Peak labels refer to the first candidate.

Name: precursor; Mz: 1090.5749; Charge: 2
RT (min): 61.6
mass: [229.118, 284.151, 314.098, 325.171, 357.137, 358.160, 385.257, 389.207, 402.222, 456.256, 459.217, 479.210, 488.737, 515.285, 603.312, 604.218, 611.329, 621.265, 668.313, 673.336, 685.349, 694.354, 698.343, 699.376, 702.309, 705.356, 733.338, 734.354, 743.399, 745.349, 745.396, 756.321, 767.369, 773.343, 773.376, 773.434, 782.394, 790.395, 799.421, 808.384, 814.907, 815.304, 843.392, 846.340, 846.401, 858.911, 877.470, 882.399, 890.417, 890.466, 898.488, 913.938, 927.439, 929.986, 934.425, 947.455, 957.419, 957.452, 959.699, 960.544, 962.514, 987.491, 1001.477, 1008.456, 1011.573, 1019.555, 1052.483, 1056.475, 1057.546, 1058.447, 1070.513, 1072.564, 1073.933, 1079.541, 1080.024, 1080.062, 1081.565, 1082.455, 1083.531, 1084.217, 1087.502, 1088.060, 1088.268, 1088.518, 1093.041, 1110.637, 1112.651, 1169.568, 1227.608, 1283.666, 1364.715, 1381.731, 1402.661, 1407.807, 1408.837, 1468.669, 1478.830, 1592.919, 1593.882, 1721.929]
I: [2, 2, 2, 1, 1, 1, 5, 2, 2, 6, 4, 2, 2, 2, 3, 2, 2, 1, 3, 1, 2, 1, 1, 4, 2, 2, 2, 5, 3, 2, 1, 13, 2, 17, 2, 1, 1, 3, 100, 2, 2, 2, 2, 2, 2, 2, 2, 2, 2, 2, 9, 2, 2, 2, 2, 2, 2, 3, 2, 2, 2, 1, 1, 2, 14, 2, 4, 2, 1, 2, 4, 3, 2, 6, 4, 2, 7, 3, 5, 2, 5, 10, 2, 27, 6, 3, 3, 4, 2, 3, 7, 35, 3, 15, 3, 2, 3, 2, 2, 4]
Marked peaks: 799.421 is y6 | 898.488 is y7 | 1011.573 is y8 | 1110.637 is y9 | 1407.807 is y12 | 1478.830 is y13 | 1721.929 is y15 | 459.217 is b5 | 702.309 is b7 | 773.343 is b8 | 957.419 is b10 | 1070.513 is b11 | 1169.568 is b12 | 1381.731 is b14 | 685.349 is y5-NH3 | 782.394 is y6-NH3 | 756.321 is b8-NH3 | 1052.483 is b11-H2O | 1364.715 is b14-NH3 | 745.349 is a8 | 1081.565 is precursor-H2O²⁺ | 229.118 is int. VE
Putative peptide: SGSQVENAPSLVLVPNNWLR
Estimated probability: 90%
Calculated mass: 2179.1386 Da
Precursor mass error: -1.5 ppm
Share of listed intensity explained: 54%
Backbone bonds with an ion: 8 of 19
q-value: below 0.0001
Measured neutral mass: 2179.135 Da
Order not shown by the fragments: S1-V5, E6-N7, P9-S10, P15-R20

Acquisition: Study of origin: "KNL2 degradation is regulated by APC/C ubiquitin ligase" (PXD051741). The analysed material came from Arabidopsis thaliana. Sample conditions: extract: IgG bead affinity purification, in-gel tryptic digest. The sample was digested using trypsin. Spectrometer: maXis.